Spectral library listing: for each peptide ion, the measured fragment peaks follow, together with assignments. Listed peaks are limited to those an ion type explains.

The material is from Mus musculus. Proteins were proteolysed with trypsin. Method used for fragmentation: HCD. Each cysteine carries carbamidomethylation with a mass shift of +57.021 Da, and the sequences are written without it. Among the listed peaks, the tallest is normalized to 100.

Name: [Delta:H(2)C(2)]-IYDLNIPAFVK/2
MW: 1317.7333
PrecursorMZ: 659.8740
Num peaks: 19
112.1122 27 a1
120.0808 50 immonium F
129.1027 25 y1-H2O
130.0861 18 y1-NH3
136.0756 53 immonium Y
147.1129 24 y1
169.0972 19 int PA
246.1818 9 y2
275.1749 100 a2
303.1698 20 b2
316.1656 16 int PAF
341.2179 18 int LNI
343.1615 13 int DLN
415.2317 12 int PAFV
418.1978 70 b3
561.3398 57 y5
590.3170 16 y10++
645.3243 9 b5
674.4202 12 y6
Reliability: highly likely